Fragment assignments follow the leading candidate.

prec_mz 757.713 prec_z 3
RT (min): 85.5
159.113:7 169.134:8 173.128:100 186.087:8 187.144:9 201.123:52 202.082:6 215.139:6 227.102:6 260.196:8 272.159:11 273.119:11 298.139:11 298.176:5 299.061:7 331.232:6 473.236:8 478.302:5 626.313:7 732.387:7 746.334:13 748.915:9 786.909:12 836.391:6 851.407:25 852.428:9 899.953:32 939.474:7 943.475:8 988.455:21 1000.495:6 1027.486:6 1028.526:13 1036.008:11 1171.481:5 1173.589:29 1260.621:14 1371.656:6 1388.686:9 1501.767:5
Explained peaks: a2+ at 173.128, int AN at 186.087, b2+ at 201.123, int NS at 202.082, int PE at 227.102, y2+ at 260.196, b3+ at 272.159, int ANS at 273.119, int PEA at 298.139, y3+ at 331.232, b5+ at 473.236, y4+ at 478.302, int PEALQS at 626.313, y15++ at 786.909, y17++ at 899.953, y9+ at 939.474, y18++ at 943.475, y19++ at 1000.495, y20-NH3++ at 1027.486, y20++ at 1036.008, y11+ at 1173.589, y12+ at 1260.621, y13-NH3+ at 1371.656, y13+ at 1388.686, y14+ at 1501.767
Suggested sequence: TVANSPEALQSPHSSESAFALK (0.99)
PTMs: none; Calculated monoisotopic mass: 2270.1179 Da; Explained intensity: 72%; Bond coverage: 13 of 21; Order not fixed by the main ion series: T1-V2, P6-E7, P12-H13, S14-A18, L21-K22

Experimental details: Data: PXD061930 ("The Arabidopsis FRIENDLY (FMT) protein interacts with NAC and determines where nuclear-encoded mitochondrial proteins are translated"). The sample under study is from Arabidopsis thaliana. Sample conditions: material: seedlings; time: 8 days growth, 6 h biotin labelling; medium: liquid medium; extract: streptavidin-purified biotinylated proteins, on-bead trypsin digest. Digestion: trypsin. The peptides were measured on Q Exactive Plus.